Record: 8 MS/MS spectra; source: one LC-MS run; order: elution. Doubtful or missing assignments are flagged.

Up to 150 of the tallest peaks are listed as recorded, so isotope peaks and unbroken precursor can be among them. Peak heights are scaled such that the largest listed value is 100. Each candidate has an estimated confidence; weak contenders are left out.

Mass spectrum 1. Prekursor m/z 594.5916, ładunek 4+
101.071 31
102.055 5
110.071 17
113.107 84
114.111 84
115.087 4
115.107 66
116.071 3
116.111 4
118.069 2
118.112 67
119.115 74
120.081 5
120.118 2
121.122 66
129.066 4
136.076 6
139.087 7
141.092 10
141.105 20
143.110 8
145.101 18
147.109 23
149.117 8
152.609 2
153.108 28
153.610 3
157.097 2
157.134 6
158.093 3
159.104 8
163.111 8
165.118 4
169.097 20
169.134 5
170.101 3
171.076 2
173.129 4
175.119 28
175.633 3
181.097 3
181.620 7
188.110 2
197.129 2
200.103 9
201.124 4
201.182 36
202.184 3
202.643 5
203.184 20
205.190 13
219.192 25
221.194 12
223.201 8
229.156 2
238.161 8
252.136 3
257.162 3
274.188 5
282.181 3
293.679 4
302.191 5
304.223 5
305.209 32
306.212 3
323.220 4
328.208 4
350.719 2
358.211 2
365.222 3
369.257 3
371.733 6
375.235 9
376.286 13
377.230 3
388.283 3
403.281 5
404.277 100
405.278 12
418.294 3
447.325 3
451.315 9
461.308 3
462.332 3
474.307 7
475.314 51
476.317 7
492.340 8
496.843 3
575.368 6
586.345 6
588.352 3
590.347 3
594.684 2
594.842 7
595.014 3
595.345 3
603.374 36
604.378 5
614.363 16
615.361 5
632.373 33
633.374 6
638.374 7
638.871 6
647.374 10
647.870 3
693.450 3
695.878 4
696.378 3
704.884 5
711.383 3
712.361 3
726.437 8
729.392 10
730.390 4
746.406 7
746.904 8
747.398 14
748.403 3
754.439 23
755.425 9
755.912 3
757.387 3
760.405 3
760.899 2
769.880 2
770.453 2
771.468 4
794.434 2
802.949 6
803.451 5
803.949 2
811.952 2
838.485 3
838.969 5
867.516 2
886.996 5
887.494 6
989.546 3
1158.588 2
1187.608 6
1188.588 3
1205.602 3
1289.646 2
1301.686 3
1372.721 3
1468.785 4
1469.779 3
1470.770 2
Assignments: y1 +R (175.12) | y2 +V (274.19) | y3 +T (375.24) | y4 +V (474.31) | y6 +GT (632.37) | y7 +D (747.40) | y8++ +K[iTRAQ8plex] (590.35) | y9++ +N (647.37) | y10++ +D (704.88) | y11++ +T[Dehydrated] (746.41) | y12++ +I (802.95) | y14++ +PA (887.00) | b1 +[iTRAQ8plex]-V (404.28) | b2 +A (475.31) | b3 +Q (603.37) | b5 +PA (771.47) | y1-NH3 (158.09) | y2-NH3 (257.16) | y3-NH3 (358.21) | y6-H2O (614.36) | y7-H2O (729.39) | y9-H2O++ (638.37) | y10-H2O++ (695.88) | y12-NH3++ (794.43) | b3-NH3 (586.35) | b5-NH3 (754.44) | b6-NH3 (867.52) | a1 (376.29) | a2 (447.33) | internal PA (169.10) | internal IT[Dehydrated]-CO (169.13) | internal TV-CO (173.13) | internal IT[Dehydrated] (197.13) | internal AQ (200.10) | internal TV (201.12) | internal PAI (282.18) | imm. Q (101.07) | reporter ion (113.11) | reporter ion (114.11) | reporter ion (115.11) | reporter ion (116.11) | reporter ion (118.11) | reporter ion (119.12) | reporter ion (120.12) | reporter ion (121.12) | internal PA 13C (170.10) | b1 13C (405.28) | b2 13C (476.32) | b3 13C (604.38) | y6-H2O 13C (615.36) | y6 13C (633.37) | y9-H2O++ 13C (638.87) | y9++ 13C (647.87) | y10-H2O++ 13C (696.38) | y7-H2O 13C (730.39) | y11++ 13C (746.90) | y7 13C (748.40) | y12++ 13C (803.45) | y12++ 13C2 (803.95) | y14++ 13C (887.49)
Top hit: [iTRAQ8plex]-VAQPAIT[Dehydrated]DNK[iTRAQ8plex]DGTVTVR (uncertain, 60%); or [iTRAQ8plex]-VAQPAITD[Dehydrated]NK[iTRAQ8plex]DGTVTVR (outside chance, 20%); or [iTRAQ8plex]-VAQPAITDNK[iTRAQ8plex]D[Dehydrated]GTVTVR (outside chance, 10%); or something unlisted (outside chance, 10%)
The peaks do not settle the modification site.

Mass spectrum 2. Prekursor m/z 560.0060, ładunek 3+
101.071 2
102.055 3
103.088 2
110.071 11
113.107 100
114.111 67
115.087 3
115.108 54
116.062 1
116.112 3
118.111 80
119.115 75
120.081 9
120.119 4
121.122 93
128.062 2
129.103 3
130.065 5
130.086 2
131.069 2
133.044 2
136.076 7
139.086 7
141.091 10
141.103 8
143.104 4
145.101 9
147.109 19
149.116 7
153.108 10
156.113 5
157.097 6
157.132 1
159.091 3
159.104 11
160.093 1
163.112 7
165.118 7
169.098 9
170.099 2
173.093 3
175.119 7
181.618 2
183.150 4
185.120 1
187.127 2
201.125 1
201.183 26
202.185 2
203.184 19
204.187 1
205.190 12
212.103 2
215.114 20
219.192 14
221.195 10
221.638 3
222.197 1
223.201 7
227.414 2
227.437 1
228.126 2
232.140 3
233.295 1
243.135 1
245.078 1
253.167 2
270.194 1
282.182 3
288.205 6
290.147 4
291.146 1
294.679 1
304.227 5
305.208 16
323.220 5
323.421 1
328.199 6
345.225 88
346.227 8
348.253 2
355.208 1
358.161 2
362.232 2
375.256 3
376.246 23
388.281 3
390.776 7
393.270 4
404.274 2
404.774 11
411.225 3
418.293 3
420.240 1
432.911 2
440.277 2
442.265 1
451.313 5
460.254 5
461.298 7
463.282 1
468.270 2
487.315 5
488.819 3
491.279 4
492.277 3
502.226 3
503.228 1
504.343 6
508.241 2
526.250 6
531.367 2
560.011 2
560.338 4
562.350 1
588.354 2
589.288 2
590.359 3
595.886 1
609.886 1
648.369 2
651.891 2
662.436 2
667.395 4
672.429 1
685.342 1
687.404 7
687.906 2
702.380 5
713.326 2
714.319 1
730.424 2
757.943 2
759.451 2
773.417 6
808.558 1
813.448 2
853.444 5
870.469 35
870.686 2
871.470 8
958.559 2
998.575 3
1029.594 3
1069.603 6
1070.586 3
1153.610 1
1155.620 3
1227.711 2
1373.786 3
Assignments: none made
Top hit: none found

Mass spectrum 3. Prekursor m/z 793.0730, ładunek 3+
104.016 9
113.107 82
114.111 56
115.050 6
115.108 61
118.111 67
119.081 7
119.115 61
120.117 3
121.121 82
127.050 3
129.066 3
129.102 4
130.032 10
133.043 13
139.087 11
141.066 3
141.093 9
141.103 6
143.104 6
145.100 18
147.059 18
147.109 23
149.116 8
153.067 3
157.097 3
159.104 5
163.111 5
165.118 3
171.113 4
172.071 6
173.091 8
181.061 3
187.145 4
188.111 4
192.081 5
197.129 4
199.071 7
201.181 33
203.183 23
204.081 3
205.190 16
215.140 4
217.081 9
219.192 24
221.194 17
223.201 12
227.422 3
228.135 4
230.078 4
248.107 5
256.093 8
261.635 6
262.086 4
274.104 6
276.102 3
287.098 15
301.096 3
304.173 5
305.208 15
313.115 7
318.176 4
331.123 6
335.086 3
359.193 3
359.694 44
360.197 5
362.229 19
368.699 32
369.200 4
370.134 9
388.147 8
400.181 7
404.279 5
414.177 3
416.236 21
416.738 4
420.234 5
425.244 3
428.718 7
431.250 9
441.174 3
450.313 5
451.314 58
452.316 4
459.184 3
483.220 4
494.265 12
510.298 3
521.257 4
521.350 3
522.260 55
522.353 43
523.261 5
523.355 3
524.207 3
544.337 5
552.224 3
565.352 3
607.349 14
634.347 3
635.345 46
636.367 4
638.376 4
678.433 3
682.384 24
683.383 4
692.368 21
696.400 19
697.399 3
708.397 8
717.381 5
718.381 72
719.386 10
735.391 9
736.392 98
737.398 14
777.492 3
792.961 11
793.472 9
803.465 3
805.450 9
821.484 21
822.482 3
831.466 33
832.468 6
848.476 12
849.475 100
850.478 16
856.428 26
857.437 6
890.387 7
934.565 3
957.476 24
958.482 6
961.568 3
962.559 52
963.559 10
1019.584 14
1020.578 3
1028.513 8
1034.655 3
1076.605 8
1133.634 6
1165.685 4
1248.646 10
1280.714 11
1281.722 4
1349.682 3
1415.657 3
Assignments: y1 +K[iTRAQ8plex] (451.31) | y2 +A (522.35) | y3 +C[Carbamidomethyl] (682.38) | y4 +C[Propionamide] (856.43) | y4++ (428.72) | y5 +T (957.48) | y6 +A (1028.51) | y11 (1415.66) | b1 +[iTRAQ8plex]-G (362.23) | b2 +C[Carbamidomethyl] (522.26) | b3 +I (635.35) | b4 +T (736.39) | b5 +I (849.48) | b6 +I (962.56) | b7 +G (1019.58) | b8 +G (1076.61) | b9 +G (1133.63) | b10 +D (1248.65) | b11 +T (1349.68) | b4-H2O (718.38) | b5-H2O (831.47) | a2 (494.27) | a3 (607.35) | a4 (708.40) | a5 (821.48) | a6 (934.57) | internal GG (115.05) | internal IG (171.11) | internal GGG (172.07) | internal TA (173.09) | internal IT-CO (187.15) | internal IT-H2O (197.13) | internal DT-H2O (199.07) | internal IT (215.14) | internal DT (217.08) | internal IGG (228.14) | internal GGD (230.08) | internal TC[Propionamide]-CO (248.11) | internal GDT-H2O (256.09) | internal GDT (274.10) | internal TC[Propionamide] (276.10) | internal GGGD (287.10) | internal GGDT (331.12) | imm. C(cam) (133.04) | reporter ion (113.11) | reporter ion (114.11) | reporter ion (115.11) | reporter ion (118.11) | reporter ion (119.12) | reporter ion (120.12) | reporter ion (121.12) | y1 13C (452.32) | b2 13C (523.26) | y2 13C (523.36) | y3 13C (683.38) | b4-H2O 13C (719.39) | b4 13C (737.40) | a5 13C (822.48) | b5-H2O 13C (832.47) | b5 13C (850.48) | y4 13C (857.44) | y5 13C (958.48) | b6 13C (963.56)
Top hit: [iTRAQ8plex]-GC[Carbamidomethyl]ITIIGGGDTATC[Propionamide]C[Carbamidomethyl]AK[iTRAQ8plex] (probable, 90%)
Precursor error: -3.8 ppm | Backbone bonds with an ion: 16 of 16

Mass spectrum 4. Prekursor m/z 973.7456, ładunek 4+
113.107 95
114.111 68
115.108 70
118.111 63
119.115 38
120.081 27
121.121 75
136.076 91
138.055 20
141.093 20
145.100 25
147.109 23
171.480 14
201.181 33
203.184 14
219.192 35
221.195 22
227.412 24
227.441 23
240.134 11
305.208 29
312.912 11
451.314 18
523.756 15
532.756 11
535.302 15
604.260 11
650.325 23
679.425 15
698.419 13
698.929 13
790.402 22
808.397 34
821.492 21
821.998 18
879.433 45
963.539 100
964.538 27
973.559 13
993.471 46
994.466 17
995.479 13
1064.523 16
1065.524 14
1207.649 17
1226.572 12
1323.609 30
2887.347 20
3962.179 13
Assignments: y1 +K[iTRAQ8plex] (451.31) | y6 (963.54) | y7++ +K[iTRAQ8plex] (698.42) | y9++ +VF (821.49) | b2 +[iTRAQ8plex]-TE (535.30) | b3 +D (650.33) | b5 +GT (808.40) | b6 +A (879.43) | b7 +N (993.47) | b8 +A (1064.52) | b11 +GSD (1323.61) | b5-H2O (790.40) | imm. Y (136.08) | reporter ion (113.11) | reporter ion (114.11) | reporter ion (115.11) | reporter ion (118.11) | reporter ion (119.12) | reporter ion (121.12) | y9++ 13C (822.00) | y6 13C (964.54) | b7 13C (994.47) | b8 13C (1065.52)
Top hit: [iTRAQ8plex]-TEDGTANAGSDYEFTEGTVVFK[iTRAQ8plex]PGETQK[iTRAQ8plex] at M+1 (probable, 90%)
Backbone bonds with an ion: 11 of 27

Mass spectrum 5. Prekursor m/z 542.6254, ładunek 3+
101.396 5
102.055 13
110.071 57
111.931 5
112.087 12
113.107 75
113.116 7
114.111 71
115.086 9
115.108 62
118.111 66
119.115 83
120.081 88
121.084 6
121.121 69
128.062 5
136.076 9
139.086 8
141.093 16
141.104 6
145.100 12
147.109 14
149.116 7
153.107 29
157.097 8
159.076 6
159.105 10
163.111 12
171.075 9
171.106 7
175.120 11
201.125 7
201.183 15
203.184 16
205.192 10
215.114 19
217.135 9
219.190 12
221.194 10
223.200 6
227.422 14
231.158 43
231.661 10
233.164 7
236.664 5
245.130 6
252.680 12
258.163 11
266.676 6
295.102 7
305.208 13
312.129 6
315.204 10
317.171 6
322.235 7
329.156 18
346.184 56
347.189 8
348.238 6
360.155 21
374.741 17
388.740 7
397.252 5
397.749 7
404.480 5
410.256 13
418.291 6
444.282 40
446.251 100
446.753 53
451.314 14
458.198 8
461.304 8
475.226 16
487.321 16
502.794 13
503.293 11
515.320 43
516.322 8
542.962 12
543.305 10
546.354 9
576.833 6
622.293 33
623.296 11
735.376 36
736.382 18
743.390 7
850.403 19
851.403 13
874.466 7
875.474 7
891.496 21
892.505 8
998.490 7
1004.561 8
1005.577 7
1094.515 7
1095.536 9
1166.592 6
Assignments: none made
Top hit: not identified

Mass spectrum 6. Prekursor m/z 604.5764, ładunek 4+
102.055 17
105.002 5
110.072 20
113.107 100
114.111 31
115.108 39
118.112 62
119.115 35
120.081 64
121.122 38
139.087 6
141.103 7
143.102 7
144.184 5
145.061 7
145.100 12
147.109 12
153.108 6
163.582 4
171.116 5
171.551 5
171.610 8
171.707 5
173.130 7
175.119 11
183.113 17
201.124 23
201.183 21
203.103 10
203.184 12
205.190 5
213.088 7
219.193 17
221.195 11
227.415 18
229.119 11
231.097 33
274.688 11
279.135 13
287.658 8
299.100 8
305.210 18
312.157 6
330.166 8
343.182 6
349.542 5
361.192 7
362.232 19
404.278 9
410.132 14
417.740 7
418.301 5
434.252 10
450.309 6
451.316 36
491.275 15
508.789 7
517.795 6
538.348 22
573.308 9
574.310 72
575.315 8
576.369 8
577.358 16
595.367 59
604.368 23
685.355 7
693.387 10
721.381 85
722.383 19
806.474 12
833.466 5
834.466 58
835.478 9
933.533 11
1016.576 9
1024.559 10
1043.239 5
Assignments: y1 +K[iTRAQ8plex] (451.32) | y2 +S (538.35) | y3 +G (595.37) | y8 (1024.56) | b1 +[iTRAQ8plex]-G (362.23) | b3 +PD (574.31) | b4 +F (721.38) | b5 +L (834.47) | b6 +V (933.53) | y3-H2O (577.36) | b7-H2O (1016.58) | a4 (693.39) | a5 (806.47) | internal GS (145.06) | internal VT-H2O (183.11) | internal VT (201.12) | internal TE-CO (203.10) | internal PD (213.09) | internal EV (229.12) | internal TE (231.10) | internal VTE (330.17) | imm. E (102.06) | cleaved tag (305.21) | reporter ion (113.11) | reporter ion (114.11) | reporter ion (115.11) | reporter ion (118.11) | reporter ion (119.12) | reporter ion (121.12) | b3 13C (575.32) | b4 13C (722.38)
Top hit: [iTRAQ8plex]-GPDFLVTEVEN[Deamidated]GGSLGSK[iTRAQ8plex] (probable, 85%); or something unlisted (outside chance, 15%)
Precursor error: -1.1 ppm | Backbone bonds with an ion: 9 of 17 | Species: Capra hircus

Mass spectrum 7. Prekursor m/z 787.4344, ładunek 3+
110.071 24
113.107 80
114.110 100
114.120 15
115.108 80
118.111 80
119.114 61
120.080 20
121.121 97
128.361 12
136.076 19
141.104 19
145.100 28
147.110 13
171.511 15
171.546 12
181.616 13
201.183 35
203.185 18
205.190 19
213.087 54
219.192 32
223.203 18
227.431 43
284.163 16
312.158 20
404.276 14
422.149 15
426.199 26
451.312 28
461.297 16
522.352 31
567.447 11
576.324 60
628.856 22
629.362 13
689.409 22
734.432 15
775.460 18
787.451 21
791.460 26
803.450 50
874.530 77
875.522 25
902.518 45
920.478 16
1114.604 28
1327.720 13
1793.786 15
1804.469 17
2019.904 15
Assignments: y1 +K[iTRAQ8plex] (451.31) | y2 +A (522.35) | y4 +PD (734.43) | y5 +G (791.46) | y6 +E (920.48) | b1 +[iTRAQ8plex]-V (404.28) | b2 +D[Carbamidomethyl] (576.32) | b3 +I (689.41) | b4 +N (803.45) | b5 +V (902.52) | b7 +PD (1114.60) | b9 +VN (1327.72) | a4 (775.46) | reporter ion (113.11) | reporter ion (114.11) | reporter ion (114.12) | reporter ion (115.11) | reporter ion (118.11) | reporter ion (119.11) | reporter ion (121.12)
Top hit: [iTRAQ8plex]-VD[Carbamidomethyl]INVPDVNIEGPDAK[iTRAQ8plex] (favoured, 75%); or something unlisted (outside chance, 25%)

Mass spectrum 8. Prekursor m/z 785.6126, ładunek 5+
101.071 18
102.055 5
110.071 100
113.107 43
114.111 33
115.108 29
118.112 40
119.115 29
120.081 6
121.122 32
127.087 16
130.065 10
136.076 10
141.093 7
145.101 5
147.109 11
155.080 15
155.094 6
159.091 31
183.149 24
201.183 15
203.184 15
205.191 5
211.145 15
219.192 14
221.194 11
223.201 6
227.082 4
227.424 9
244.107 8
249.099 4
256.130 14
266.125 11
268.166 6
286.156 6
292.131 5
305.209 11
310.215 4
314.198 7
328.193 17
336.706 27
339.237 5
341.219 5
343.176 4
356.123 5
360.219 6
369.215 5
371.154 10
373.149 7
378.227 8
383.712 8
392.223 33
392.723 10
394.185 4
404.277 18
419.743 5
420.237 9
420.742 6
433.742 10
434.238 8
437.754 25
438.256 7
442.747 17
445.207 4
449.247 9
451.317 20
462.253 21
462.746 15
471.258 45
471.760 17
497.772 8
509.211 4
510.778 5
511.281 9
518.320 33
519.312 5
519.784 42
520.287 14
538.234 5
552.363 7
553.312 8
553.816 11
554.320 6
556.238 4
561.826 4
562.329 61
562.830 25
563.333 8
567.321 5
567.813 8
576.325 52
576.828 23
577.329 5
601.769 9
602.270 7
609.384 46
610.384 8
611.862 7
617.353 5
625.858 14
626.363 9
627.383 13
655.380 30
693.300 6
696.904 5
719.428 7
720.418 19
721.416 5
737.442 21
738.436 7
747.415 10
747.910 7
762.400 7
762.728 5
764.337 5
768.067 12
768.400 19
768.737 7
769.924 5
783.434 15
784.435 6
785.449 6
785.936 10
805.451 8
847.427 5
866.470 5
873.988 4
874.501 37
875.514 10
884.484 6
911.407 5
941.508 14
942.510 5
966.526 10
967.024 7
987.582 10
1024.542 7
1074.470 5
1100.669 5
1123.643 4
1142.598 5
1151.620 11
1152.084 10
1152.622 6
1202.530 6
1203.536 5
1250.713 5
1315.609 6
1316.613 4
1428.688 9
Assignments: y1 +K[iTRAQ8plex] (451.32) | y2 +T (552.36) | y3 +G (609.38) | y4 +Q (737.44) | y5 +H (874.50) | y5++ (437.75) | y6 +I (987.58) | y7 +L (1100.67) | y11++ (805.45) | y12++ +H (873.99) | y14++ +GQ (966.53) | y18+++ (768.07) | b1 +[iTRAQ8plex]-V (404.28) | b2 +N (518.32) | b3 +H (655.38) | b3++ (328.19) | b4 +Q (783.43) | b4++ (392.22) | b5 +T (884.48) | b5++ (442.75) | b6 +G (941.51) | b6++ (471.26) | b7++ +P (519.78) | b8++ +I (576.33) | b9 +V (1250.71) | b9++ (625.86) | b11++ +WG (747.42) | y4-H2O (719.43) | y4-NH3 (720.42) | y4-H2O++ (360.22) | y18-H2O++ (1142.60) | b4-NH3++ (383.71) | b5-H2O (866.47) | b5-H2O++ (433.74) | b6-H2O++ (462.25) | b6-NH3++ (462.75) | b7-H2O++ (510.78) | b8-H2O++ (567.32) | b8-NH3++ (567.81) | a3 (627.38) | internal GP-CO (127.09) | internal GP (155.08) | internal PI-CO (183.15) | internal PI (211.15) | internal WG (244.11) | internal TGP (256.13) | internal HQ (266.13) | internal GPI (268.17) | internal VW (286.16) | internal VWG (343.18) | internal PGTN[Deamidated] (371.15) | internal WGE (373.15) | internal PIVWG (553.31) | internal PGTN[Deamidated]GQ (556.24) | imm. Q (101.07) | imm. E (102.06) | imm. H (110.07) | imm. Y (136.08) | imm. W (159.09) | cleaved tag (305.21) | reporter ion (113.11) | reporter ion (114.11) | reporter ion (115.11) | reporter ion (118.11) | reporter ion (119.12) | reporter ion (121.12) | b4++ 13C (392.72) | y5++ 13C (438.26) | b6++ 13C (471.76) | b7++ 13C (520.29) | b8++ 13C (576.83) | b8++ 13C2 (577.33) | y3 13C (610.38) | b9++ 13C (626.36) | y4-NH3 13C (721.42) | b11++ 13C (747.91) | y18+++ 13C (768.40) | y18+++ 13C2 (768.74) | b4 13C (784.44) | b6 13C (942.51) | y14++ 13C (967.02)
Top hit: [iTRAQ8plex]-VNHQTGPIVWGEPGTN[Deamidated]GQHAFYQLIHQGTK[iTRAQ8plex] (favoured, 70%); or [iTRAQ8plex]-VNHQTGPIVWGEPGTNGQHAFYQLIHQGTK[iTRAQ8plex] at M+1 (outside chance, 15%)
The 1 Da shift has two readings: isotope or deamidation.

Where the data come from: Species: Capra hircus. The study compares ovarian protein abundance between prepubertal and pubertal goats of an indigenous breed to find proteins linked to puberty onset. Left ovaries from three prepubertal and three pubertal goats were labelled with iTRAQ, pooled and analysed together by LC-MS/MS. Experimental condition: strain: Anhui white goat; material: ovary; itraq mix: prepubertal and pubertal ovaries. Digestion enzyme: trypsin. Mass spectrometer: Q Exactive HF.